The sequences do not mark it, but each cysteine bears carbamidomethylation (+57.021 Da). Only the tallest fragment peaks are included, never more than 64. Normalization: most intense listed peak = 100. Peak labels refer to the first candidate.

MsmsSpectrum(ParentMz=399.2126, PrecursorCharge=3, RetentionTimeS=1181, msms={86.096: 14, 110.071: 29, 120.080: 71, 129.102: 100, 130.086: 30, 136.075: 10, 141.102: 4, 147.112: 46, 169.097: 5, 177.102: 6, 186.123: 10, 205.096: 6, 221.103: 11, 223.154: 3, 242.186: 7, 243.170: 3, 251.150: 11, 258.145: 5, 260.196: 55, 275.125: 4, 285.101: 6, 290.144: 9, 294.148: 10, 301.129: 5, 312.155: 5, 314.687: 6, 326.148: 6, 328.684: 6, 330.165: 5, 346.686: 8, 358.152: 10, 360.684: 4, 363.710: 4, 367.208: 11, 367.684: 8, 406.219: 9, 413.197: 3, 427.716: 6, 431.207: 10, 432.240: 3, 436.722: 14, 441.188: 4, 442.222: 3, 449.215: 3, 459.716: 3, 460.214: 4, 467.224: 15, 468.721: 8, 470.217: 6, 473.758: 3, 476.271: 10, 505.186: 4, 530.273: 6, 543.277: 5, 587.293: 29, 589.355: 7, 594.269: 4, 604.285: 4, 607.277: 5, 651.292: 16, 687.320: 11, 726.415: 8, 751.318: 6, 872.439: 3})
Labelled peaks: 86.096 (immonium L/I), 110.071 (immonium H), 129.102 (y1-H2O+), 130.086 (y1-NH3+), 147.112 (y1+), 169.097 (b2-NH3+), 186.123 (b2+), 242.186 (y2-H2O+), 243.170 (y2-NH3+), 260.196 (y2+), 312.155 (int LTD-H2O), 330.165 (int LTD), 360.684 (b6++), 363.710 (y6++), 406.219 (b4-CH4SO+), 413.197 (int KM(+15.99)H), 432.240 (y7++), 442.222 (a4+), 459.716 (b8-H2O++), 460.214 (b8-H2O++ isotope), 467.224 (int HLTD), 468.721 (b8++), 470.217 (b4+), 476.271 (y4+), 543.277 (b5-CH4SO+), 589.355 (y5+), 607.277 (b5+), 726.415 (y6+), 872.439 (b8-CH4SO+)
First choice: GKM(+15.99)HHLTDLK, 99%
Molecular formula: C51H86N16O15S
Theoretical neutral mass: 1194.6179 Da
Error: -1.6 ppm
Share of listed intensity explained: 55%
Bond coverage: 7 of 9
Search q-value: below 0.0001

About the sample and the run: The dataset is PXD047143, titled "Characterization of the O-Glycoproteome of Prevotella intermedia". The material is from Prevotella intermedia ATCC 25611 = DSM 20706. Sample details: strain: ATCC 25611. The protease here was trypsin. Spectra from Orbitrap Fusion Lumos.